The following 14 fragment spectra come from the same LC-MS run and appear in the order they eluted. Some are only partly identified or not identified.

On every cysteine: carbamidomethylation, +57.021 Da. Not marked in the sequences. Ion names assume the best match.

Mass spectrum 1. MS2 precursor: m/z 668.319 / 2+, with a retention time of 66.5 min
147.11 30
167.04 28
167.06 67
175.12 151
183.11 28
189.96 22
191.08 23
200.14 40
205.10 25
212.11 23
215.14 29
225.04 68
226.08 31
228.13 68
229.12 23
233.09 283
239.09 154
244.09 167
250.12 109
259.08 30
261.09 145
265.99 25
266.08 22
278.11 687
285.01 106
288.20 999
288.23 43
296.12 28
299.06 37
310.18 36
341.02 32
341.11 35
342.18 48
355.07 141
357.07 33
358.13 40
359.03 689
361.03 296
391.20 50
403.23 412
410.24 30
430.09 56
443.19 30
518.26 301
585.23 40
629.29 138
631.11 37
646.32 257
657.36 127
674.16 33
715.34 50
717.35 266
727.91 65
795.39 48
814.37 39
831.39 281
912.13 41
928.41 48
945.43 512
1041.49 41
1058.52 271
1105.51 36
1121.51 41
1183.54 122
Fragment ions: y1 +R at 175.12, y2 +L at 288.20, y3 +D at 403.23, y4 +N(+0.98) at 518.26, y5 +Q at 646.32, y6 +A at 717.35, y7 +N at 831.39, y8 +N at 945.43, y9 +L at 1058.52, b2 +YN at 278.11, b3 +L at 391.20, y5-17 at 629.29, y7-17 at 814.37, y8-17 at 928.41, y9-17 at 1041.49, b2-17 at 261.09, a2 at 250.12, int. NL-28 at 200.14, int. NL at 228.13, int. DL at 229.12, int. QN(+0.98) at 244.09, int. NLN at 342.18
Putative IDs:
1) YNLNNAQN(+0.98)DLR, 0.99
Modified residues: deamidation on N8
Bonds covered: 9 of 10
Protein match: Uncharacterized protein (Bd2726, Q6MJP4)
Residues: 543-553
Neutral mass: 1334.623 Da

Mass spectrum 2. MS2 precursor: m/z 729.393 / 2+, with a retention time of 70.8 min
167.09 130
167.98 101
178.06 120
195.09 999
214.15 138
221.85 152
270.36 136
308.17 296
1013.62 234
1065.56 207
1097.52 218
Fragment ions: none
Putative IDs: not identified
Neutral mass: 1456.771 Da

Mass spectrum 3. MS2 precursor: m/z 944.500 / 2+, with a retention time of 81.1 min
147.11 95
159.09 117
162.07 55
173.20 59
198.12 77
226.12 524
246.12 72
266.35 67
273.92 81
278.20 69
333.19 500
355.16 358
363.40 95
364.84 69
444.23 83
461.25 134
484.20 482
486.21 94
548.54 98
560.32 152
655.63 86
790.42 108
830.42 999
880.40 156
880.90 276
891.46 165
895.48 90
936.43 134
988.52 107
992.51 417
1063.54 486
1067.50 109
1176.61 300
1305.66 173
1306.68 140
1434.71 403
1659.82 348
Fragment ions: y1 +K at 147.11, y2 +W at 333.19, y3 +Q at 461.25, y4 +V at 560.32, y6 +TE at 790.42, y7 +T at 891.46, y8 +T at 992.51, y9 +A at 1063.54, y10 +L at 1176.61, y11 +E at 1305.66, y12 +E at 1434.71, y14 +PQ at 1659.82, y14^2 at 830.42, b8 at 895.48, y3-17 at 444.23, int. PQ-28 at 198.12, int. PQ at 226.12, int. PQE at 355.16, int. PQEE at 484.20, imm. W at 159.09
Putative IDs:
1) VKPQEELATTTEVQWK isolated at M+1, 0.99
Modified residues: none
Bonds covered: 12 of 15
Protein match: FecR protein domain-containing protein (B9G79_07185, A0A1Z3N7B9)
Residues: 325-340
Neutral mass: 1886.985 Da (M+1 peak)

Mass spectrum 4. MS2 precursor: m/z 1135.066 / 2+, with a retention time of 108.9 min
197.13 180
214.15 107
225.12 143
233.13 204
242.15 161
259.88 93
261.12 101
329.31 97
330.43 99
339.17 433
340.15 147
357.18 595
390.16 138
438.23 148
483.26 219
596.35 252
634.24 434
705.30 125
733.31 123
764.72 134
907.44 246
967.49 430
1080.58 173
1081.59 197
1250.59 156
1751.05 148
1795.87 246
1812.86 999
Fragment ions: y4 at 483.26, y5 +I at 596.35, y9 at 967.49, y10 +I at 1080.58, y16 at 1812.86, b2 +QL at 242.15, b3 +D at 357.18, y16-17 at 1795.87, b2-17 at 225.12, b3-18 at 339.17, b3-17 at 340.15, b4-18 at 438.23, a2 at 214.15, int. VP at 197.13, int. PY-28 at 233.13, int. PY at 261.12, int. PYE at 390.16, int. PYEED at 634.24, y10 M+1 at 1081.59
Putative IDs:
1) QLDVPYEEDVIANADIHAQK isolated at M+1, 0.90
Modified residues: none
Bonds covered: 7 of 19
Protein match: cytochrome-c oxidase (fixN, Q6MK05)
Residues: 647-666
Neutral mass: 2268.117 Da (M+1 peak)

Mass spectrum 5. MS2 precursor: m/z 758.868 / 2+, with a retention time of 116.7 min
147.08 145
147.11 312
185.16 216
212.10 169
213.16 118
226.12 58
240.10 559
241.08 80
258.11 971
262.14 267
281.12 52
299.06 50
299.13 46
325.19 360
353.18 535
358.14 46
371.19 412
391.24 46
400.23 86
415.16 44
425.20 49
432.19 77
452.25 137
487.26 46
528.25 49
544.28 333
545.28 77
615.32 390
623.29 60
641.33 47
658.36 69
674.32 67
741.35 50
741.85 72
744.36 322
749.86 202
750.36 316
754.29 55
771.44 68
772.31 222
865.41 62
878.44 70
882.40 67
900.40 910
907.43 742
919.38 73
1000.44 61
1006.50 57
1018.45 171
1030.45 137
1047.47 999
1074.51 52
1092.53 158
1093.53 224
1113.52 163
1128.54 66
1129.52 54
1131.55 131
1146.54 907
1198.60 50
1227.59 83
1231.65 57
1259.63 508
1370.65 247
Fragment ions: y1 +K at 147.11, y2 +D at 262.14, y3 +Y at 425.20, y7 at 900.40, y8 +F at 1047.47, y9 +V at 1146.54, y10 +I at 1259.63, b2 +EQ at 258.11, b3 +I at 371.19, b7 at 865.41, b9 +IN at 1092.53, y7-18 at 882.40, y8-17 at 1030.45, y9-18 at 1128.54, y9-17 at 1129.52, b2-18 at 240.10, b2-17 at 241.08, b3-18 at 353.18, b4-18 at 452.25, b9-18 at 1074.51, precursor-18^2 at 749.86, precursor-17^2 at 750.36, int. IV-28 at 185.16, int. IV at 213.16
Putative IDs:
1) EQIVFPEINYDK with a sodium ion in place of a proton (+21.982 Da); the site is not settled, 0.90
Protein match: Large ribosomal subunit protein uL5 (rplE, Q6MJ25)
Residues: 134-145
Neutral mass: 1515.721 Da

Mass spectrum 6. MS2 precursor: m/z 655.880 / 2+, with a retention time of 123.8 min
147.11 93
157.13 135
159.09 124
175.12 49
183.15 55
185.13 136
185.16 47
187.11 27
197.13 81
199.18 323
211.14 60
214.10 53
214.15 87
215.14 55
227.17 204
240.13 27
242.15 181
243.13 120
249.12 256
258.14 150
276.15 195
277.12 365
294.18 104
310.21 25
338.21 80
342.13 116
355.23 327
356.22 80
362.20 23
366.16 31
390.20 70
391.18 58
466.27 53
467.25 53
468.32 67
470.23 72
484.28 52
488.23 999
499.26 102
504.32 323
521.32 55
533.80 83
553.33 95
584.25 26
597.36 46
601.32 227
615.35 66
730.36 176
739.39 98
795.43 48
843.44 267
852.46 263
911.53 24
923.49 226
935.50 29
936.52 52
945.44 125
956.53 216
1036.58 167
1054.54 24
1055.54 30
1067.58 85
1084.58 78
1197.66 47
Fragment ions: y1 +K at 147.11, y2 +E at 276.15, y3 +D at 391.18, y4 +P at 488.23, y5 +I at 601.32, y6 +E at 730.36, y7 +L at 843.44, y8 +L at 956.53, y9 +Q at 1084.58, y10 +L at 1197.66, b2 +IL at 227.17, b3 +Q at 355.23, b4 +L at 468.32, y2-18 at 258.14, y4-18 at 470.23, y9-18^2 at 533.80, b3-17 at 338.21, a2 at 199.18, int. IP-28 at 183.15, int. IP at 211.14, int. LQ-28 at 214.15, int. LE-28 at 215.14, int. LQ at 242.15, int. LE at 243.13, int. PDE at 342.13, int. LLE at 356.22, int. QLLE at 484.28
Putative IDs:
1) ILQLLEIPDEK, 0.99
Modified residues: none
Bonds covered: 10 of 10
Protein match: Malate dehydrogenase (mdh, P61973)
Residues: 37-47
Neutral mass: 1309.745 Da
Peptide ends: one end was not made by the enzyme

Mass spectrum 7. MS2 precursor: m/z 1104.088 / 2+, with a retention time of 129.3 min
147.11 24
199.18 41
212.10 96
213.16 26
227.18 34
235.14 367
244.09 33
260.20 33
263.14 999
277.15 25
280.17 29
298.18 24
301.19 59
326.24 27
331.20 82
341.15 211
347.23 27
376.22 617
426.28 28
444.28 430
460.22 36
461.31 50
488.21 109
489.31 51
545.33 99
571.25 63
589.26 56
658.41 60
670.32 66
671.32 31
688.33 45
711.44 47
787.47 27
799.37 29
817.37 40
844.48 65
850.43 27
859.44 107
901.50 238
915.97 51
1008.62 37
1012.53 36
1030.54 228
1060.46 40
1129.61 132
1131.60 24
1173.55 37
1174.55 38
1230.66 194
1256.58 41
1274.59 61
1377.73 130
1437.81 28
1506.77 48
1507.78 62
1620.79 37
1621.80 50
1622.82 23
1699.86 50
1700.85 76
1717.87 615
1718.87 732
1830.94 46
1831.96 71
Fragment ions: y1 +K at 147.11, y2 +L at 260.20, y3 +S at 347.23, y4 +P at 444.28, y5 +T at 545.33, y6 +L at 658.41, y8 +GE at 844.48, y9 +G at 901.50, y10 +E at 1030.54, y11 +V at 1129.61, y12 +T at 1230.66, y13 +F at 1377.73, y14 +E at 1506.77, y16 +PN at 1717.87, y16^2 at 859.44, y17 +L at 1830.94, y17^2 at 915.97, b2 +YV at 263.14, b3 +I at 376.22, b4 +L at 489.31, y4-18 at 426.28, y10-18 at 1012.53, y16-18 at 1699.86, y16-17 at 1700.85, y16-18^2 at 850.43, a2 at 235.14, a4 at 461.31, int. IL-28 at 199.18, int. PN at 212.10, int. VI at 213.16, int. IL at 227.18, int. NE at 244.09, int. PSL-18 at 280.17, int. PSL at 298.18, int. VIL at 326.24, int. PNE at 341.15, int. PNEF at 488.21, int. PNEFT at 589.26, int. PNEFTV at 688.33, y14 M+1 at 1507.78, y16 M+1 at 1718.87
Putative IDs:
1) YVILPNEFTVEGGELTPSLK isolated at M+1, 0.99
Modified residues: none
Bonds covered: 16 of 19
Protein match: Long-chain fatty-acid-CoA ligase (Bd3149, Q6MIK6)
Residues: 555-574
Neutral mass: 2206.161 Da (M+1 peak)

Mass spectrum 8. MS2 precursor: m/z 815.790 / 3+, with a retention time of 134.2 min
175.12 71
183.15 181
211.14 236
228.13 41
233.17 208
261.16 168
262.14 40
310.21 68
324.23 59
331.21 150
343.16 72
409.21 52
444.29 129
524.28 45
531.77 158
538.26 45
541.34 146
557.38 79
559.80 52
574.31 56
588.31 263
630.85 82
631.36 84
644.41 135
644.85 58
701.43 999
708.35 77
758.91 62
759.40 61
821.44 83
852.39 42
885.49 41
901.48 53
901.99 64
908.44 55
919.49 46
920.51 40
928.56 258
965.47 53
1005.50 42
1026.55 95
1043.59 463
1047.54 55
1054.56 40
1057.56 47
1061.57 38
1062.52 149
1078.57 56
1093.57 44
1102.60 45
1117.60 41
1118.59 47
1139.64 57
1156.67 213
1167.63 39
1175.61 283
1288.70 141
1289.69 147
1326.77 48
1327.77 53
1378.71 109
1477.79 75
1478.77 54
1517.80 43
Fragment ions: y1 +R at 175.12, y3 +GV at 331.21, y4 +I at 444.29, y5 +I at 557.38, y6 +S at 644.41, y7 +G at 701.43, y9 +NL at 928.56, y10 +D at 1043.59, y11 +L at 1156.67, y13 +GL at 1326.77, y22^2 at 1117.60, b2 +IP at 211.14, b3 +I at 324.23, b10 at 1047.54, b10^2 at 524.28, b11 +A at 1118.59, b11^2 at 559.80, b12 +G at 1175.61, b12^2 at 588.31, b13 +L at 1288.70, b13^2 at 644.85, b15^2 +LD at 758.91, y10-17 at 1026.55, y11-17 at 1139.64, a2 at 183.15, int. NL at 228.13, int. PIV at 310.21, int. LDN at 343.16, b13 M+1 at 1289.69, y13 M+1 at 1327.77
Putative IDs:
1) IPIVSVHDGEAGLLDNLGSIIGVR isolated at M+1, 0.99
Modified residues: none
Bonds covered: 14 of 23
Protein match: Pyruvate dehydrogenase E1 component (ace, Q6MQR6)
Residues: 837-860
Neutral mass: 2444.348 Da (M+1 peak)

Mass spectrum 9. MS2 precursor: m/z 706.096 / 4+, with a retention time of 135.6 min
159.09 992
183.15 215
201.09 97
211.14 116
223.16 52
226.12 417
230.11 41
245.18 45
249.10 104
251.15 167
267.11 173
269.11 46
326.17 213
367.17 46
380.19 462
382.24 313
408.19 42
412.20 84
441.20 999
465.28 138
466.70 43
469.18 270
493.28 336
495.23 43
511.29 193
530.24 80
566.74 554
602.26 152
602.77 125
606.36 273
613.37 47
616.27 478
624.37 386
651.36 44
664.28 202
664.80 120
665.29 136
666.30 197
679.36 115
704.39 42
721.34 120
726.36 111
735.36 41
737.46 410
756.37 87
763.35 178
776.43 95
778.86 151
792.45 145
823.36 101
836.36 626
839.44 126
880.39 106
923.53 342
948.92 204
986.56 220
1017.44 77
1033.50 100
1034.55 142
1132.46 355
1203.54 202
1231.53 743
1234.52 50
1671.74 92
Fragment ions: y2 +LL at 245.18, y3 +H at 382.24, y4 +E at 511.29, y5 +L at 624.37, y6 +L at 737.46, y7 +W at 923.53, b2 +AE at 201.09, b4 +MH at 469.18, b7 +PWA at 823.36, b8 +G at 880.39, b9 +H at 1017.44, b10 +D at 1132.46, b10^2 at 566.74, b11 +V at 1231.53, b11^2 at 616.27, b12^2 +P at 664.80, b13^2 +I at 721.34, b14^2 +D at 778.86, b15 +D at 1671.74, b15^2 at 836.36, b17^2 +PQ at 948.92, y4-18 at 493.28, y5-18 at 606.36, a11 at 1203.54, int. PI-28 at 183.15, int. PI at 211.14, int. HL-28 at 223.16, int. PQ at 226.12, int. EH-18 at 249.10, int. HL at 251.15, int. EH at 267.11, int. MH at 269.11, int. PID at 326.17, int. LEH at 380.19, int. PQW at 412.20, int. PIDD at 441.20, int. PWAGHD at 664.28, imm. W at 159.09, b12^2 M+1 at 665.29
Putative IDs:
1) AEMHPWAGHDVPIDDPQWLLEHLL isolated at M+2, 0.99
Modified residues: none
Bonds covered: 17 of 23
Protein match: Alpha/beta hydrolase (B9G79_07130, A0A1Z3N7A8)
Residues: 223-246
Neutral mass: 2820.355 Da (M+2 peak)

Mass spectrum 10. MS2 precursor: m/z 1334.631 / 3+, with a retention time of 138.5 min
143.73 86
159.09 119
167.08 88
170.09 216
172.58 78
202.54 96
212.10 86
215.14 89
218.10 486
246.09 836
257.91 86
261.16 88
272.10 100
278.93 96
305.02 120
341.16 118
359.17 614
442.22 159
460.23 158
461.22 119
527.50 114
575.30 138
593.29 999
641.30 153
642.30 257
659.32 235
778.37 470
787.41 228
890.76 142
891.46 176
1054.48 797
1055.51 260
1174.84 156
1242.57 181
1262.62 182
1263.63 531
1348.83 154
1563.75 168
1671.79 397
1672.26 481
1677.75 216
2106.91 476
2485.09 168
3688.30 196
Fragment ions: y5 at 593.29, y7 +GQ at 778.37, y8 +L at 891.46, y11 +AHY at 1262.62, y15 at 1677.75, y19^2 at 1054.48, y22 +TFE at 2485.09, y30^2 at 1671.79, b2 +NM at 246.09, b3 +L at 359.17, b4 +T at 460.23, b6 +QA at 659.32, b3-18 at 341.16, b4-18 at 442.22, b6-18 at 641.30, b6-17 at 642.30, a2 at 218.10, int. LT at 215.14, imm. W at 159.09, y11 M+1 at 1263.63
Putative IDs:
1) NMLTQAPSVFGLWATFEPN(+0.98)AFDGQDAHYLGQPGYEK isolated at M+1, 0.80
2) NMLTQAPSVFGLWATFEPNAFDGQDAHYLGQPGYEK isolated at M+2, 0.10
Either deamidation, or the instrument picked a heavier isotope.
Protein match: MCP methyl chemotaxis protein (mcp, Q6MKA4)
Residues: 95-130
Neutral mass: 4000.871 Da (M+1 peak)

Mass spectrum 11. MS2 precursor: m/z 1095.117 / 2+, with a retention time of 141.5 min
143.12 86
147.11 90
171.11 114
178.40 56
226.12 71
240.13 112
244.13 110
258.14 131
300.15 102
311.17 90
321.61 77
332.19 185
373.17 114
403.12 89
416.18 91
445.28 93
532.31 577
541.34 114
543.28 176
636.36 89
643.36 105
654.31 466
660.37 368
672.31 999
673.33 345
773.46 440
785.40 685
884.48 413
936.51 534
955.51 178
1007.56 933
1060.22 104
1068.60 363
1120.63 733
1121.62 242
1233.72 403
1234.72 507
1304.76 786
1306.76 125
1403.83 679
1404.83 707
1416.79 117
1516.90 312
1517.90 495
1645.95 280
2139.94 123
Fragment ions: y1 +K at 147.11, y3 +GQ at 332.19, y4 +L at 445.28, y5 +S at 532.31, y6 +Q at 660.37, y7 +L at 773.46, y8 +Y at 936.51, y9 +A at 1007.56, y10 +I at 1120.63, y11 +L at 1233.72, y12 +A at 1304.76, y13 +V at 1403.83, y14 +I at 1516.90, y15 +E at 1645.95, b2 +GL at 171.11, b3 +E at 300.15, b5 +DK at 543.28, b6 +E at 672.31, b7 +I at 785.40, b8 +V at 884.48, b9 +A at 955.51, b10 +L at 1068.60, y2-17 at 258.14, b6-18 at 654.31, b12-18 at 1234.72, a2 at 143.12, int. DK at 244.13, int. EDK at 373.17, y13 M+1 at 1404.83, y14 M+1 at 1517.90
Putative IDs:
1) GLEDKEIVALIAYLQSLGQK isolated at M+1, 0.99
Modified residues: none
Bonds covered: 16 of 19
Protein match: cytochrome-c oxidase (B9G79_06255, A0A1Z3N6X3)
Residues: 683-702
Neutral mass: 2188.219 Da (M+1 peak)

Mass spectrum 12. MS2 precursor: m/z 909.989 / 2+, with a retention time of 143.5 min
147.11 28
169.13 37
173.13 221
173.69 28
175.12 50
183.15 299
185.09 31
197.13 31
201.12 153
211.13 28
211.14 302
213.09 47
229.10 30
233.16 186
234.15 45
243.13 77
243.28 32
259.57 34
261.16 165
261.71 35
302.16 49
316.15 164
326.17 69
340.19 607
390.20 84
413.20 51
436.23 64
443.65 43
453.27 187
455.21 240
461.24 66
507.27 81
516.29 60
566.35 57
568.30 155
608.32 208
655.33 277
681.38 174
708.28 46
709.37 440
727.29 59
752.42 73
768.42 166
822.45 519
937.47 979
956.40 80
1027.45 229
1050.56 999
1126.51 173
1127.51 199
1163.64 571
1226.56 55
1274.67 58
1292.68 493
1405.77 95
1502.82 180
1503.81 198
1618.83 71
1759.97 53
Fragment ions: y1 +R at 175.12, y3 +NF at 436.23, y4 +A at 507.27, y5 +T at 608.32, y6 +T at 709.37, y7 +I at 822.45, y8 +D at 937.47, y9 +L at 1050.56, y10 +I at 1163.64, y11 +E at 1292.68, y12 +L at 1405.77, y13 +P at 1502.82, b2 +SL at 201.12, b3 +D at 316.15, b4 +P at 413.20, b6 +LE at 655.33, b7 +I at 768.42, y11-18 at 1274.67, a2 at 173.13, int. PL-28 at 183.15, int. DP-28 at 185.09, int. PL at 211.14, int. DP at 213.09, int. LE at 243.13, int. LDP at 326.17, int. PLE at 340.19, int. PLEI at 453.27, int. DPLE at 455.21, int. PLEIL at 566.35, int. PLEILD at 681.38, y13 M+1 at 1503.81
Putative IDs:
1) SLDPLEILDITTANFR isolated at M+1, 0.99
Modified residues: none
Bonds covered: 13 of 15
Protein match: Hydrolase TatD (B9G79_07450, A0A1Z3N7G9)
Residues: 244-259
Neutral mass: 1817.963 Da (M+1 peak)

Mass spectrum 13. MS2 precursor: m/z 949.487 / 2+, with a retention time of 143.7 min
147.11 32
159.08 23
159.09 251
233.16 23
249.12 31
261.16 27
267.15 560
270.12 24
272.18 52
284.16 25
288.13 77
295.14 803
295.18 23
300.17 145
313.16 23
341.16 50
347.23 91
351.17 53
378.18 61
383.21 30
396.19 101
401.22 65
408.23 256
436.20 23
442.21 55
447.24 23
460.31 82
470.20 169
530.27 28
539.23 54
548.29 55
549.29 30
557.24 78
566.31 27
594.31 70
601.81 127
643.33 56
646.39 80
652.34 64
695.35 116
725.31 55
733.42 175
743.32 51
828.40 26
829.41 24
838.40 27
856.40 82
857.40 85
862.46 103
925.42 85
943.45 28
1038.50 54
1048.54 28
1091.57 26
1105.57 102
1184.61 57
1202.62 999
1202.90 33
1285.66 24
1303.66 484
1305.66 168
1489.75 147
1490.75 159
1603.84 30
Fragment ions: y1 +K at 147.11, y3 +SI at 347.23, y4 +L at 460.31, y5 +W at 646.39, y6 +S at 733.42, y7 +E at 862.46, y8 +W at 1048.54, y9 +G at 1105.57, y10 +P at 1202.62, y10^2 at 601.81, y11 +T at 1303.66, y11^2 at 652.34, y12 +W at 1489.75, b2 +FF at 295.14, b3 +L at 408.23, b4 +W at 594.31, b5 +T at 695.35, y10-18 at 1184.61, y11-18 at 1285.66, y11-18^2 at 643.33, a2 at 267.15, a4 at 566.31, int. FL-28 at 233.16, int. FL at 261.16, int. WT-18 at 270.12, int. LW-28 at 272.18, int. WT at 288.13, int. LW at 300.17, int. PGW at 341.16, int. LWT-18 at 383.21, int. LWT at 401.22, int. WTPG at 442.21, int. PGWE at 470.20, int. PGWES at 557.24, int. PGWESW at 743.32, imm. W at 159.09, y12 M+1 at 1490.75
Putative IDs:
1) FFLWTPGWESWLSIK isolated at M+1, 0.99
Modified residues: none
Bonds covered: 12 of 14
Protein match: PilZ domain-containing protein (B9G79_16480, A0A1Z3NC90)
Residues: 42-56
Neutral mass: 1896.959 Da (M+1 peak)

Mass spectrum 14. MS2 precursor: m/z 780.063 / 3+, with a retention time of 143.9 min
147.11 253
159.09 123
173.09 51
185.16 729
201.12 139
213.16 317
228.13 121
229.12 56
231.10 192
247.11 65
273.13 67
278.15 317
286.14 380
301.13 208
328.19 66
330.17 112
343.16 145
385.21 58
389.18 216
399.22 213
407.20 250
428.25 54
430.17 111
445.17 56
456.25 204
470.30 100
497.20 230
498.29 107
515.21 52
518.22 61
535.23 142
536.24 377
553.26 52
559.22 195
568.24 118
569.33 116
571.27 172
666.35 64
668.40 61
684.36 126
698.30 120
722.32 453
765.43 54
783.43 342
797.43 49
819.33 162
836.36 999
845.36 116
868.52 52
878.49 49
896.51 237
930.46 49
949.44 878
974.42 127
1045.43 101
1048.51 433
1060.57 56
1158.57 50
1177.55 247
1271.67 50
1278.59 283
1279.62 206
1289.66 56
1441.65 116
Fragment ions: y1 +K at 147.11, y2 +M at 278.15, y3 +E at 407.20, y4 +E at 536.24, y5 +W at 722.32, y6 +N at 836.36, y7 +I at 949.44, y8 +V at 1048.51, y9 +E at 1177.55, y10 +T at 1278.59, y11 +Y at 1441.65, b2 +LV at 213.16, b3 +D at 328.19, b4 +G at 385.21, b5 +L at 498.29, b7 +GL at 668.40, b8 +D at 783.43, b9 +L at 896.51, b12 +YTE at 1289.66, y3-18 at 389.18, y4-18 at 518.22, y6-17 at 819.33, b9-18 at 878.49, a2 at 185.16, a5 at 470.30, a9 at 868.52, int. LD-28 at 201.12, int. IN at 228.13, int. LD at 229.12, int. TE at 231.10, int. NW-28 at 273.13, int. DGL at 286.14, int. NW at 301.13, int. TEV at 330.17, int. DGLG at 343.16, int. LGLD at 399.22, int. NWE at 430.17, int. WEE at 445.17, int. NWEE at 559.22, imm. W at 159.09
Putative IDs:
1) LVDGLGLDLYTEVINWEEMK isolated at M+1, 0.99
Modified residues: none
Bonds covered: 17 of 19
Protein match: LPS biosynthesis protein WbpG (wbpG, Q6MME4)
Residues: 131-150
Neutral mass: 2337.167 Da (M+1 peak)

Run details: The sample: organism: Bdellovibrio bacteriovorus; material: cells; extract: whole cell extract; method: Q Exactive, HCD, 120 min gradient. The peptides come from proteins digested with trypsin. Fragmentation by HCD.